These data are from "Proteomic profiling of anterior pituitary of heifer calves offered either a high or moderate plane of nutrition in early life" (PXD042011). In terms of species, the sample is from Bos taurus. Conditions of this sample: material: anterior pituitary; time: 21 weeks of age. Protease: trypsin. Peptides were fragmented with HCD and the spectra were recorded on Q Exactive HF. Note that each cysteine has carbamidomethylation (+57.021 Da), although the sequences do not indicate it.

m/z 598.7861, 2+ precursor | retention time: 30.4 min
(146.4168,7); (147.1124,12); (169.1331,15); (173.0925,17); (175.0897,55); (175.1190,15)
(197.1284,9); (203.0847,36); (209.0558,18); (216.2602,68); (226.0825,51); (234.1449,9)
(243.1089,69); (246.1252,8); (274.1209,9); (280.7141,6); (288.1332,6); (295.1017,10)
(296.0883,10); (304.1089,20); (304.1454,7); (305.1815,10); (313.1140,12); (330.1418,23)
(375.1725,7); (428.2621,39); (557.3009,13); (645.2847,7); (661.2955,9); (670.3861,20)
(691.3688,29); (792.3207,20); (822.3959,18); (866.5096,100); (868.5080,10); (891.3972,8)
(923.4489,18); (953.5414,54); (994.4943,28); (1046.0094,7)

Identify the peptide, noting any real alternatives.
AMATMGDTLASK (very high)

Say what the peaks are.
175.09 [a2], 203.08 [b2], 691.37 [y7], 994.49 [y10], 923.45 [y9], 822.40 [y8], 147.11 [y1], 305.18 [y3], 274.12 [b3], 234.14 [y2], 246.13 [a3], 375.17 [b4]
Likely co-fragmented peptide: NQSPVLEPVGR/2 at m/z 598.32, with 175.12 [y1], 243.11 [b2], 330.14 [b3], 428.26 [y4], 557.30 [y5], 670.39 [y6], 866.51 [y8], 953.54 [y9]